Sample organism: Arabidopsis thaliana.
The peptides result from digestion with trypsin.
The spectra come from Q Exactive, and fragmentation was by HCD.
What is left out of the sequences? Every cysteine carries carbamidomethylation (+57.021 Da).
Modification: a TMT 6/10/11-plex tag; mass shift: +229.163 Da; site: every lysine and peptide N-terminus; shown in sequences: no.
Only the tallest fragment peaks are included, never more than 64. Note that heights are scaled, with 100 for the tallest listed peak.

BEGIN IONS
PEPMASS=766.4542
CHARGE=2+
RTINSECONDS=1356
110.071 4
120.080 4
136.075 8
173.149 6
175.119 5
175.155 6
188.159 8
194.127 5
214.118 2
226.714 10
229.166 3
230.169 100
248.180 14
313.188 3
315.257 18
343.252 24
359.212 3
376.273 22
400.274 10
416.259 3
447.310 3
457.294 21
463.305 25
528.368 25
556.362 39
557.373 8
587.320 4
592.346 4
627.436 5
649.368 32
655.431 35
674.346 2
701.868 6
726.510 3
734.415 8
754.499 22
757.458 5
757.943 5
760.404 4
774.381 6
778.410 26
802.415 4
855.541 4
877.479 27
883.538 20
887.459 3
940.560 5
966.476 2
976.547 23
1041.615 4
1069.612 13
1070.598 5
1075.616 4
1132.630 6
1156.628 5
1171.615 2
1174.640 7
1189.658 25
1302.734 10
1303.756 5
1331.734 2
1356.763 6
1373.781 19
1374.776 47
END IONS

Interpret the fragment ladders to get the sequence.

Precursor (2+) at m/z 766.4542: neutral mass 1530.894 Da.

y fragments, read from the C-terminus, starting with one water and one proton (19.018):
y1 376.273: +357.255 = K(+229.16)
y2 463.305: +87.032 = S
y3 592.346: +129.041 = E
y4 649.368: +57.022 = G
y5 778.410: +129.042 = E
y6 877.479: +99.069 = V
y7 976.547: +99.068 = V
y8 1075.616: +99.069 = V
y9 1132.630: +57.014 = G
y10 1189.658: +57.028 = G
From the end of the y ladder to the whole peptide (MH+): 342.24 = L/I with the terminal +229.16

Beginning at a proton (1.007), read the b ions from the N-terminus:
b1 343.252: +342.245 = L/I with the terminal +229.16
b2 400.274: +57.022 = G
b3 457.294: +57.020 = G
b4 556.362: +99.068 = V
b5 655.431: +99.069 = V
b6 754.499: +99.068 = V
b7 883.538: +129.039 = E
b8 940.560: +57.022 = G
b9 1069.612: +129.052 = E
b10 1156.628: +87.016 = S
How far from the last b ion to MH+ minus water? 357.26 = K(+229.16)

So the match is LGGVVVEGESK, and its mass works out to 1530.902 Da. The masses do not tell L from I, so that choice is not read from the ladders.

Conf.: very strong
Fragment matches:
ion	m/z
internal-GGV	214.118
cleaved tag	230.169
internal-GGVV	313.188
a1	315.257
b1	343.252
y1	376.273
b2	400.274
b3	457.294
y2	463.305
a4	528.368
b4	556.362
b4 M+1	557.373
y3	592.346
a5	627.436
y4	649.368
b5	655.431
a6	726.510
b6	754.499
precursor-17^2	757.943
y5-18	760.404
y5	778.410
a7	855.541
y6	877.479
b7	883.538
b8	940.560
y7	976.547
a9	1041.615
b9	1069.612
b9 M+1	1070.598
y8	1075.616
y9	1132.630
b10	1156.628
y10	1189.658